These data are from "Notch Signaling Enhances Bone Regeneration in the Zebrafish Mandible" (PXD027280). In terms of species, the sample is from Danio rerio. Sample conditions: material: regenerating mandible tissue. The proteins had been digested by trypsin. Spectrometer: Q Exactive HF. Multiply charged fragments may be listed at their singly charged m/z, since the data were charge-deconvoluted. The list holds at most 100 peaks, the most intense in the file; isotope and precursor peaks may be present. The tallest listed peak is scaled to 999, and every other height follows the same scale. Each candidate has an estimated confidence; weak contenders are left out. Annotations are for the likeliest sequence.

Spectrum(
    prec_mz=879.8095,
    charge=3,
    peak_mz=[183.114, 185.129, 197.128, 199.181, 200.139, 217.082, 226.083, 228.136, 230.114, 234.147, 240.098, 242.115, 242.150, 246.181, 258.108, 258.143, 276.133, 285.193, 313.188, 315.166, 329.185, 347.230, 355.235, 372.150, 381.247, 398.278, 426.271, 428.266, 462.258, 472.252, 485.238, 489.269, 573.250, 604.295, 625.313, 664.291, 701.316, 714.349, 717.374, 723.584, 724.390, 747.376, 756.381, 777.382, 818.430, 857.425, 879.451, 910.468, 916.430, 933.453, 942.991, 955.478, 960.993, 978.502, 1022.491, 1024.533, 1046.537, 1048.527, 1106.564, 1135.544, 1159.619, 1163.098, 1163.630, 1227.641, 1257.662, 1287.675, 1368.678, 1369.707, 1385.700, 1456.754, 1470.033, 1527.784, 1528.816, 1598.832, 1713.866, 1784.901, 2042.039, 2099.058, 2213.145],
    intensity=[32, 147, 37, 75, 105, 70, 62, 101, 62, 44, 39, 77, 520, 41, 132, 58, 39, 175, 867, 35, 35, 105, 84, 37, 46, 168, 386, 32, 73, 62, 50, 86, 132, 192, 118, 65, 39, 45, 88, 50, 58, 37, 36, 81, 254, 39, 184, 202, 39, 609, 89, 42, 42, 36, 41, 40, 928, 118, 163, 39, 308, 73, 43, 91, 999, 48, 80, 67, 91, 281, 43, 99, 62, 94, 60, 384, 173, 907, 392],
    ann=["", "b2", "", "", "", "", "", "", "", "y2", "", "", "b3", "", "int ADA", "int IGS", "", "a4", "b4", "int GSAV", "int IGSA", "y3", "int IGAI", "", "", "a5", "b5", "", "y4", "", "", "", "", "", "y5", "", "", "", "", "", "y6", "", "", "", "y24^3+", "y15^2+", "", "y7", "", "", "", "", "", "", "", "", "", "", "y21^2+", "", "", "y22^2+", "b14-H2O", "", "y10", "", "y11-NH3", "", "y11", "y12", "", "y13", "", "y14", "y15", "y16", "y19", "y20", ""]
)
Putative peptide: AIGAIIGSAVADAAAQPLHWVYDLSK (prob. 99%)
Modified residues: none | Elemental formula: C121H189N31O35 | Monoisotopic mass: 2636.3962 Da | Intensity explained: 58% | Bond coverage: 19 of 25 | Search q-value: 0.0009 | Source protein: Selenoprotein J (selenoj, A0A8M1NUZ2) | Protein's organism: Danio rerio | Residues whose order the peaks leave open: A1-I2, S8-V10, P17-H19, S25-K26